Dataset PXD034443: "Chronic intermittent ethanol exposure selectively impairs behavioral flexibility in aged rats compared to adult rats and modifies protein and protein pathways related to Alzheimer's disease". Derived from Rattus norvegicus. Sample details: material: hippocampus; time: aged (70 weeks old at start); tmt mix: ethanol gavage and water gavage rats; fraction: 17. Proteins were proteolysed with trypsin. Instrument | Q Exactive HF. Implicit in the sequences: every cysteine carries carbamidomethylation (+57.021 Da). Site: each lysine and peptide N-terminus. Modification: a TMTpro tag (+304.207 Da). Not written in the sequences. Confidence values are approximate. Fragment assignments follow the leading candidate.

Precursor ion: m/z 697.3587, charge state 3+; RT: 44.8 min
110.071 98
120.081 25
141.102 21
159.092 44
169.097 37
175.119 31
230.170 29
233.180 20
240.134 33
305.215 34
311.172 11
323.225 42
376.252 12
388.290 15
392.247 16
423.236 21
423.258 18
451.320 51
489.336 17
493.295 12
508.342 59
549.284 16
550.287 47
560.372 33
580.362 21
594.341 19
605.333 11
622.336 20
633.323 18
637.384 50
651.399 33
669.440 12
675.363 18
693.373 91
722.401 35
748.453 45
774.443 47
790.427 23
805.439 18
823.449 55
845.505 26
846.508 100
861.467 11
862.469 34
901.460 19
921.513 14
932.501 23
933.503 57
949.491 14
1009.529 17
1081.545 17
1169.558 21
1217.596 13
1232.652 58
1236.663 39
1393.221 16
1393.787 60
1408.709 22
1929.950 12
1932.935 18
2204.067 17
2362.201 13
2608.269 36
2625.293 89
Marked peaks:
  110.071 imm. H
  120.081 imm. F
  159.092 imm. W
  305.215 intact tag
  392.247 b1
  451.320 y1
  493.295 b2
  508.342 y2
  594.341 b3
  637.384 y3
  722.401 b4
  774.443 y4
  805.439 b5-H2O
  823.449 b5
  921.513 y5
  1009.529 b6
  1081.545 y6
  1169.558 b7
Suggested sequence: STTQTWCFHEGK (secure, 99%)
Elemental formula: C80[13C]14H142N20[15N]4O27S
Calculated monoisotopic mass: 2089.0548 Da
Error: -0.3 ppm
Backbone bonds with an ion: 11 of 11
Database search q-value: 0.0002
Measured neutral mass: 2089.054 Da